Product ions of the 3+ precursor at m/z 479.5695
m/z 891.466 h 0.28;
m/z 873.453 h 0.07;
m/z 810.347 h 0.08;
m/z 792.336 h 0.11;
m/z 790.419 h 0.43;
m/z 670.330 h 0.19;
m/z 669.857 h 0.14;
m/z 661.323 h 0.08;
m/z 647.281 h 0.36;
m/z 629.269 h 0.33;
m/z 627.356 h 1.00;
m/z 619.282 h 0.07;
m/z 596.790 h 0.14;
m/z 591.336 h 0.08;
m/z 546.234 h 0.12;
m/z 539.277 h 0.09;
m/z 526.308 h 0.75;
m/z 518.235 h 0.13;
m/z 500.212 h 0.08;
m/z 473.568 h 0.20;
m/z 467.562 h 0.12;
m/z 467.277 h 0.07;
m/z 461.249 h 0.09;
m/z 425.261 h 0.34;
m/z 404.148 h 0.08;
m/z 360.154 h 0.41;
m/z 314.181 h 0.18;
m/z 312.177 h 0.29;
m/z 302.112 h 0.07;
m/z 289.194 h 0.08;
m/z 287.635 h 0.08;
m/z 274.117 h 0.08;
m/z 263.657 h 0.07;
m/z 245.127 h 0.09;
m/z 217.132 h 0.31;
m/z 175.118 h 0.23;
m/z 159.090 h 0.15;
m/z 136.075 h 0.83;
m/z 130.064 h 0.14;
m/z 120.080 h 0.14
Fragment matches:
mz,ion
175.118,y(1)
312.177,y(2)
425.261,y(3)
526.308,y(4)
263.657,y(4)++
627.356,y(5)
314.181,y(5)++
790.419,y(6)
891.466,y(7)
539.277,y(8)++
596.790,y(9)++
670.330,y(10)++
245.127,b(2)
360.154,b(3)
546.234,b(4)
647.281,b(5)
810.347,b(6)
873.453,y(7)-H2O
661.323,y(10)-H2O++
629.269,b(5)-H2O
792.336,b(6)-H2O
217.132,a(2)
518.235,a(4)
619.282,a(5)
473.568,precursor-H2O+++
274.117,internal-DW-CO
302.112,internal-DW
120.080,immonium F
136.075,immonium Y
159.090,immonium W
Peptide call: PFDWTYTTLHR 0.99
PTMs: none; Precursor mass error: -1.2 ppm; Intensity explained: 89%; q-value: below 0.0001; Precursor neutral mass: 1435.687 Da

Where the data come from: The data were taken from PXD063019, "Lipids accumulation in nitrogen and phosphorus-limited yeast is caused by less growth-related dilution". Species listed for the study: Yarrowia lipolytica and Rhodotorula toruloides. Recorded for this sample: strain: IFO0880; material: cells; method: label-free data-dependent acquisition, Orbitrap Fusion Lumos. The proteins were cleaved with trypsin. MS/MS fragmentation: HCD.